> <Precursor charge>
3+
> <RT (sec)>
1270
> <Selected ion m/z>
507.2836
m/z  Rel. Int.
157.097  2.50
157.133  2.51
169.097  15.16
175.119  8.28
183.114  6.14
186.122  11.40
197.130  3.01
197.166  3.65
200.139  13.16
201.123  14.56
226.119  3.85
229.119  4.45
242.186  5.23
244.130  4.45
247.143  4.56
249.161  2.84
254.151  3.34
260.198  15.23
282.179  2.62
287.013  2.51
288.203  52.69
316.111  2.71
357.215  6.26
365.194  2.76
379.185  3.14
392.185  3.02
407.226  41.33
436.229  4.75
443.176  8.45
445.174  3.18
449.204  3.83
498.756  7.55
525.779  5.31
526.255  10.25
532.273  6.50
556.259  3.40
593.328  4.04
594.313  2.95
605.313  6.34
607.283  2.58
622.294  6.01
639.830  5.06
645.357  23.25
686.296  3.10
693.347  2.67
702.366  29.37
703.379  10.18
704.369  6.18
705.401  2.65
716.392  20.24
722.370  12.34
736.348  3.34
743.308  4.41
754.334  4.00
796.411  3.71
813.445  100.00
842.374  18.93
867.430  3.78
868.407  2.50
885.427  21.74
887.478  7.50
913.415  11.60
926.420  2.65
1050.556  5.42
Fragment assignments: 260.198 [y2]; 605.313 [y5]; 702.366 [y6]; 887.478 [y8]; 1050.556 [y9]; 525.779 [y9++]; 639.830 [y11++]; 242.186 [b2]; 357.215 [b3]; 813.445 [y7-NH3]; 407.226 [y7-NH3++]; 443.176 [internal-PSEE]; 449.204 [internal-DLYG]; 556.259 [internal-PSEEL]
Peptide call: LKDLYGKPSEELK
Confidence: 0.99
Molecular formula: C69H114N16O22 | Monoisotopic mass: 1518.8294 Da | Precursor error: -0.3 ppm | Bonds covered: 7 of 12 | Residues the ladder does not order: L1-K2, G6-K7, S9-E11, L12-K13

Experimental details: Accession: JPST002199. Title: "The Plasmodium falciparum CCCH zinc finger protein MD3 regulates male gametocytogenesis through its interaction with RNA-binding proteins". Sample conditions: organism: Plasmodium falciparum. enzyme=trypsin. Note that fragmentation was by HCD.